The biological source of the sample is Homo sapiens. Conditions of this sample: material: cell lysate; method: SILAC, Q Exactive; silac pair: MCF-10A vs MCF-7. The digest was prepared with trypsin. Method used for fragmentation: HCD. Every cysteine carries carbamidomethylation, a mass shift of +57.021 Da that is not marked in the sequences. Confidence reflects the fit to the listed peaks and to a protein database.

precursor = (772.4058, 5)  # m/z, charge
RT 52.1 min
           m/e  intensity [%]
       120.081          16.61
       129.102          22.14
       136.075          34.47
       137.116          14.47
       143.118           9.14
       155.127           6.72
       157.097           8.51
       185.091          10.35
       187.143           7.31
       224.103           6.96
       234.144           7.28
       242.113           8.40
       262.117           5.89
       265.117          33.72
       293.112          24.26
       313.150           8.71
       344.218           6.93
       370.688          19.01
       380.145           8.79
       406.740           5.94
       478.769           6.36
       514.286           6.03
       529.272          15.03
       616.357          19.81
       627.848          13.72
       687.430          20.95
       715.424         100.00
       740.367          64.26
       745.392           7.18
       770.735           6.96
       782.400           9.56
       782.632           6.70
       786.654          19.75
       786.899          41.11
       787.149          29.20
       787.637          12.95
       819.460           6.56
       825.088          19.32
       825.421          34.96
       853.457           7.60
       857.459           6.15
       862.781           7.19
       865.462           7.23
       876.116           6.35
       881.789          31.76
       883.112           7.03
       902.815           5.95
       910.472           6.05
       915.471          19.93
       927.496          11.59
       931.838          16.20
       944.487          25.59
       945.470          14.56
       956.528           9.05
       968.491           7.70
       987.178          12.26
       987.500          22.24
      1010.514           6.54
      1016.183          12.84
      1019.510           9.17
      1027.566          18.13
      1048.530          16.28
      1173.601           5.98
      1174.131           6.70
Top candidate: GLFRAAVPSGASTGIYEALELRDNDKTRYMGKGVSK
Probability: 0.90
PTMs: none
Matched intensity: 60%
Organism: Homo sapiens
Residues whose order the peaks leave open: G1-A6, E17-D25, K26-V34, S35-K36
Interpreted peaks:
- y2, 234.144
- y11++, 627.848
- y20+++, 770.735
- y21+++, 825.088
- y22+++, 862.781
- y23+++, 881.789
- y24+++, 915.471
- y25+++, 944.487
- y27+++, 987.178
- y28+++, 1016.183
- y29+++, 1048.530
- b6, 616.357
- b7, 715.424
- b8++, 406.740
- b10, 956.528
- b10++, 478.769
- b11, 1027.566
- b11++, 514.286
- y1-H2O, 129.102
- b20-NH3++, 987.500
- a2, 143.118
- a7, 687.430
- int. GV, 157.097
- int. PS, 185.091
- int. PSG-H2O, 224.103
- int. PSG, 242.113
- int. YE-CO, 265.117
- int. YE, 293.112
- int. PSGA, 313.150
- F immonium, 120.081
- Y immonium, 136.075
- y21+++ iso1, 825.421